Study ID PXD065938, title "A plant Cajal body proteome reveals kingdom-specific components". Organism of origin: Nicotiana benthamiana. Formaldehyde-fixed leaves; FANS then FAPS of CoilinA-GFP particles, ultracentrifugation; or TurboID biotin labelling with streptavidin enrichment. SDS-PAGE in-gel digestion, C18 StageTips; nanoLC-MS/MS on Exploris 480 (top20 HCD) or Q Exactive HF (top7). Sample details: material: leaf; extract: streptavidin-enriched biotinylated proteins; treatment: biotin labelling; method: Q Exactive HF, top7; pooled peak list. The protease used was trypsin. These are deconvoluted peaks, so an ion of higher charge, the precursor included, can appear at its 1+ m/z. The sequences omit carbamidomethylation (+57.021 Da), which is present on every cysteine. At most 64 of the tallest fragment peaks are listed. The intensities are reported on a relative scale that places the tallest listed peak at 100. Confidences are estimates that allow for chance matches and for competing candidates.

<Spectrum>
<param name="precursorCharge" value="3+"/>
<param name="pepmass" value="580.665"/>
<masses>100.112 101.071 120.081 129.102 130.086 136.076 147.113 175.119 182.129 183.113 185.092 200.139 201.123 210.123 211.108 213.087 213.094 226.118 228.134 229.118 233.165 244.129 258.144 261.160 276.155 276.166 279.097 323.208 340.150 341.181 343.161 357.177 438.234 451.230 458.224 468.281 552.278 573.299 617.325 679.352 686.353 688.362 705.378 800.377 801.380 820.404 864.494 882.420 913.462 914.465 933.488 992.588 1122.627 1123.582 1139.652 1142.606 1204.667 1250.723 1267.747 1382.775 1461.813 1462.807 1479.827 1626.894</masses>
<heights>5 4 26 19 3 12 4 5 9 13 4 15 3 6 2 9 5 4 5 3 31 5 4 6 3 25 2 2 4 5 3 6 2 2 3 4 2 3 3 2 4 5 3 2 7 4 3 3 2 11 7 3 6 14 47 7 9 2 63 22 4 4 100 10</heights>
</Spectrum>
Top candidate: IFPDKPVTLRPAETR (almost certain)
Monoisotopic mass: 1738.9730 Da
Bonds covered: 8 of 14
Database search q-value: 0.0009
From protein: Large ribosomal subunit protein uL16c (rpl16, Q3C1L8)
Protein positions: 68-82
Measured neutral mass: 1738.973 Da
Residues the ladder does not order: P6-R10, P11-E13
Fragment matches: 120.081 is F immonium; 175.119 is y1; 183.113 is int VT-H2O; 185.092 is int PD-CO; 201.123 is int VT; 213.087 is int PD; 233.165 is a2; 244.129 is int DK; 261.160 is b2; 276.166 is y2; 341.181 is b6-NH3^2; 438.234 is int PDKP; 573.299 is y5; 1122.627 is y10-NH3; 1139.652 is y10; 1250.723 is y11-NH3; 1267.747 is y11; 1382.775 is y12; 1461.813 is y13-H2O; 1462.807 is y13-NH3; 1479.827 is y13; 1626.894 is y14